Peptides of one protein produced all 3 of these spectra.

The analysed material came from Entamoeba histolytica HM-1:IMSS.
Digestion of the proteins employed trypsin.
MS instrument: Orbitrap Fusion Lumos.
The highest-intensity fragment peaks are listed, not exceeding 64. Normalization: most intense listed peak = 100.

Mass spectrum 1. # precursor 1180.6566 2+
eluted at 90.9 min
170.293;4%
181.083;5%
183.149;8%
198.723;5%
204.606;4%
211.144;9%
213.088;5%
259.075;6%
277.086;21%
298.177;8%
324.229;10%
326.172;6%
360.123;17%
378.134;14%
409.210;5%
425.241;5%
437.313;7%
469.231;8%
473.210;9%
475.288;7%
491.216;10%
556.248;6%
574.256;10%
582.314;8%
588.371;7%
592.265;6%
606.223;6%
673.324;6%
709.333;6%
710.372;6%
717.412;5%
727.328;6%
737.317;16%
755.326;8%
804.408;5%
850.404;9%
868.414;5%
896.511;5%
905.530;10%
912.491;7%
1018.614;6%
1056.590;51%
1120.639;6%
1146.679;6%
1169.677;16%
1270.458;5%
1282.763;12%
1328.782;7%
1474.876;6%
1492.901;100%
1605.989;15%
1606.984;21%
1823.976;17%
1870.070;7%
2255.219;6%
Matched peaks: 475.29 y4, 588.37 y5, 717.41 y6, 1056.59 y9, 1169.68 y10, 1282.76 y11, 1492.90 y13, 1605.99 y14, 277.09 b2, 378.13 b3, 491.22 b4, 592.27 b5, 755.33 b6, 868.41 b7, 1474.88 y13-H2O, 213.09 b2-CH4SO, 259.08 b2-H2O, 360.12 b3-H2O, 473.21 b4-H2O, 574.26 b5-H2O, 737.32 b6-H2O, 850.40 b7-H2O, 727.33 a6, 183.15 int(LP-CO), 211.14 int(LP), 324.23 int(LPI), 437.31 int(LPIL), 469.23 int(PELE), 582.31 int(PELEI), 710.37 int(PELEIQ), 1606.98 y14 isotope
Likeliest peptide: M(ox)ETLTYLPILLPELEIQTVK (99%)

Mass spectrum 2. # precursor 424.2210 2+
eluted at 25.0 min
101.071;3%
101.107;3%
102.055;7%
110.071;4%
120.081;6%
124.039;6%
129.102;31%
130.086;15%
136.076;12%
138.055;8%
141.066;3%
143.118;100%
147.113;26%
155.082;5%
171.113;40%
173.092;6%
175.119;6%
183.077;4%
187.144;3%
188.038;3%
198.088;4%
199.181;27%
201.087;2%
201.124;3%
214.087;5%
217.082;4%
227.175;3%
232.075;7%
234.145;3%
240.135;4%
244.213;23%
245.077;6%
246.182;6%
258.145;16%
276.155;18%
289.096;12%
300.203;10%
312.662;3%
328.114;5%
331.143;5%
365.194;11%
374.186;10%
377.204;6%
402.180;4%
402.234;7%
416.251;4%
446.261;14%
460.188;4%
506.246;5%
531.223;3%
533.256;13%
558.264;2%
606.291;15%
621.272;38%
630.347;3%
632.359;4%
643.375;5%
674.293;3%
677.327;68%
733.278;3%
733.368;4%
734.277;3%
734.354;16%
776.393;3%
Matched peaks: 147.11 y1, 276.16 y2, 446.26 y4, 606.29 y5, 677.33 y6, 776.39 y7, 171.11 b2, 402.18 b4, 129.10 y1-H2O, 130.09 y1-NH3, 258.15 y2-H2O, 143.12 a2, 374.19 a4, 232.08 int(AC(cam)), 289.10 int(AC(cam)G), 331.14 int(VAC(cam)), 460.19 int(C(cam)GIE), 101.11 K immonium, 102.06 E immonium
Likeliest peptide: AVAC(cam)GIEK (99%)

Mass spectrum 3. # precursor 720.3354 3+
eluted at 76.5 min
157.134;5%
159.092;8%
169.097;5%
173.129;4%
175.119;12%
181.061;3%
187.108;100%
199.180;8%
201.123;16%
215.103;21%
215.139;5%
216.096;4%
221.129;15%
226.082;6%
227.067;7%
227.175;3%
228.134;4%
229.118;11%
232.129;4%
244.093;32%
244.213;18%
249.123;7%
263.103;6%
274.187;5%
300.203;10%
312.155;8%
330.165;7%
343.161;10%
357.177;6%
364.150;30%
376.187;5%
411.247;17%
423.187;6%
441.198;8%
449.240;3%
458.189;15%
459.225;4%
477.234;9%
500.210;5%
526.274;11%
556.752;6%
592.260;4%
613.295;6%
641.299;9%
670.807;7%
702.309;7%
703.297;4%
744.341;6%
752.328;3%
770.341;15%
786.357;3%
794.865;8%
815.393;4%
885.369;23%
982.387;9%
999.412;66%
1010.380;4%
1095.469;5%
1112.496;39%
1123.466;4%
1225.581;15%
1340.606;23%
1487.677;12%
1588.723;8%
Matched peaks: 175.12 y1, 274.19 y2, 411.25 y3, 526.27 y4, 641.30 y5, 770.34 y6, 885.37 y7, 999.41 y8, 500.21 y8^2+, 1112.50 y9, 556.75 y9^2+, 1225.58 y10, 613.30 y10^2+, 1340.61 y11, 670.81 y11^2+, 1487.68 y12, 744.34 y12^2+, 1588.72 y13, 794.87 y13^2+, 215.10 b2, 343.16 b3, 458.19 b4, 752.33 y6-H2O, 982.39 y8-NH3, 1095.47 y9-NH3, 786.36 y13-NH3^2+, 187.11 a2, 199.18 int(LL-CO), 201.12 int(DI-CO), 215.14 int(IT), 216.10 int(QD-CO), 221.13 int(TF-CO), 227.18 int(LL), 228.13 int(VQ), 229.12 int(DI), 244.09 int(QD), 249.12 int(TF), 263.10 int(FD), 312.16 int(DIT-H2O), 330.17 int(DIT), 357.18 int(QDI), 364.15 int(TFD), 376.19 int(FDL), 477.23 int(DITF)
Likeliest peptide: DVQDITFDLLNDEDDHVR (99%)

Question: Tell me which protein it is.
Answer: HEAT repeat domain containing protein (EHI_124870, C4M981).

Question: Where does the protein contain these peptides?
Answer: METLTYLPILLPELEIQTVK (22-41), AVACGIEK (164-171), DVQDITFDLLNDEDDHVR (246-263).

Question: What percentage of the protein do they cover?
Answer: Coverage 8% (46/549 residues).